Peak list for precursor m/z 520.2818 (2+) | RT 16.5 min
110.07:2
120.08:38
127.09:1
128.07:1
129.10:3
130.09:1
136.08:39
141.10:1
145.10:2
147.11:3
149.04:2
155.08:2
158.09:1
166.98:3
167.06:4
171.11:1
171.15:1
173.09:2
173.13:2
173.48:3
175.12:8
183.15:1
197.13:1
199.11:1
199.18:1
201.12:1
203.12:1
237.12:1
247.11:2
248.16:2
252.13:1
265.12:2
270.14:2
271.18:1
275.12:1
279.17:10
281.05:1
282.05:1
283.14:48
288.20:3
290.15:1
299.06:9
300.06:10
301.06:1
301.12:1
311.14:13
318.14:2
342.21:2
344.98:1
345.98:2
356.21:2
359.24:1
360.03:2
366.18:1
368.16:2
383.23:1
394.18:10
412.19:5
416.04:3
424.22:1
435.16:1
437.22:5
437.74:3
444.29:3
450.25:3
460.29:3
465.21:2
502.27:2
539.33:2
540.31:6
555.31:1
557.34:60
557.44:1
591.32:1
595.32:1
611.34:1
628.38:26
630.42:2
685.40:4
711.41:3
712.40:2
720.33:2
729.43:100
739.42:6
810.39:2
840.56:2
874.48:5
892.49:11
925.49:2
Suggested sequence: FYTAPTAIR
P(correct): 0.99
PTMs: none
Calculated monoisotopic mass: 1038.5498 Da
Mass error: -0.8 ppm
Share of listed intensity explained: 79%
Cleavages seen: 8 of 8
Assigned peaks:
ion	m/z
immonium F	120.08
immonium Y	136.08
internal TA-CO	145.10
internal TA-H2O	155.08
y1-NH3	158.09
internal PT-CO	171.11
internal TA	173.09
y1	175.12
internal PT	199.11
internal YT-CO	237.12
internal YT-H2O	247.11
internal TAP-H2O	252.13
internal YT	265.12
internal TAP	270.14
y2-NH3	271.18
y5++	279.17
a2	283.14
y2	288.20
b2	311.14
y3-NH3	342.21
y7-H2O++	356.21
y3	359.24
internal PTAI	383.23
b3-H2O	394.18
b3	412.19
y8-H2O++	437.74
y4	460.29
b4-H2O	465.21
y5-H2O	539.33
y5-NH3	540.31
y5	557.34
y6	628.38
y7-H2O	711.41
y7-NH3	712.40
y7	729.43
y8-H2O	874.48
y8	892.49

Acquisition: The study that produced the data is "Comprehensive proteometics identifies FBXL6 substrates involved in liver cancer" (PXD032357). Species of origin: Mus musculus. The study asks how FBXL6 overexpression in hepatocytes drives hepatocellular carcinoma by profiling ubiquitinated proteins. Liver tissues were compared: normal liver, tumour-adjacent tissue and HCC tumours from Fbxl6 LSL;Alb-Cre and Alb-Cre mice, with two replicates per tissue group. Conditions of this sample: material: liver tissue; health: tumour-adjacent tissue. enzyme=trypsin. Note that the data were acquired on Orbitrap Fusion with HCD fragmentation.